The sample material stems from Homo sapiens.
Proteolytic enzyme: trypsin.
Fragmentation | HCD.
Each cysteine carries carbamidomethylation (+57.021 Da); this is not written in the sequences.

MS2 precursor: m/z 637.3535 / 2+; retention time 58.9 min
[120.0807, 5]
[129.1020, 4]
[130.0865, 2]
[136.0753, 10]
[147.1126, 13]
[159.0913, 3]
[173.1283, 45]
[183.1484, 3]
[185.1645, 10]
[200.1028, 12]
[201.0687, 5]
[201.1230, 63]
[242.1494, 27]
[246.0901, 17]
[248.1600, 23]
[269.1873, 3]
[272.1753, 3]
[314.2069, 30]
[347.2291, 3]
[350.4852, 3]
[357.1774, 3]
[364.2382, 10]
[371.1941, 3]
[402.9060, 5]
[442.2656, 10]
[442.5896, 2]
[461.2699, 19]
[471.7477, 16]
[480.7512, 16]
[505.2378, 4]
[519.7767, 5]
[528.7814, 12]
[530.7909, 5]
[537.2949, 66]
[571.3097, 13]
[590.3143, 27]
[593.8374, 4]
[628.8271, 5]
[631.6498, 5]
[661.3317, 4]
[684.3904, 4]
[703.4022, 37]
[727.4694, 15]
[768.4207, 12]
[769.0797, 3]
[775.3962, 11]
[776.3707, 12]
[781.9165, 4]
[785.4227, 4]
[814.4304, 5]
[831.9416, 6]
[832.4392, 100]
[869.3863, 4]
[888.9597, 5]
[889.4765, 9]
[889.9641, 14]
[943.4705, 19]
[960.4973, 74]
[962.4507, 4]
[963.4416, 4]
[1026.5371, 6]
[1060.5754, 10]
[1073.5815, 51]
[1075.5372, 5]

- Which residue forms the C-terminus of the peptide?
  That is lysine (K).

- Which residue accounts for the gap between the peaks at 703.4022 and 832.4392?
  The residue matching the gap of 129.0370 is glutamine (Q) with deamidation, residue mass 129.0426.

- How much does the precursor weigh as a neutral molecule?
  Computed: 1272.692 Da. Method: (m/z − 1.00728) × 2.

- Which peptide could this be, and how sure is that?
  SLLQQ[Deamidated]LENVTK
Confidence in the match: 99%
Alternatives: none

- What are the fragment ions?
  y7 (832.4392) | y8 (960.4973) | y9++ (537.2949) | b2 (201.1230) | y9 (1073.5815) | a2 (173.1283) | y6 (703.4022) | b3 (314.2069) | int(LQ) (242.1494) | y5 (590.3143) | y2 (248.1600) | y8-NH3 (943.4705) | y4 (461.2699) | y8++ (480.7512) | y8-H2O++ (471.7477) | y1 (147.1126) | b5 (571.3097) | y9-NH3++ (528.7814) | b4 (442.2656) | b9 (1026.5371) | y7-H2O (814.4304) | b6 (684.3904) | y1-H2O (129.1020) | y10++ (593.8374) | y3 (347.2291) | int(LQQ[Deamidated]) (371.1941) | int(LEN) (357.1774) | y1-NH3 (130.0865)

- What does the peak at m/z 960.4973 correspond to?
  The signal at m/z 960.4973 corresponds to y8, namely the last 8 residues (QQLENVTK), charge 1+.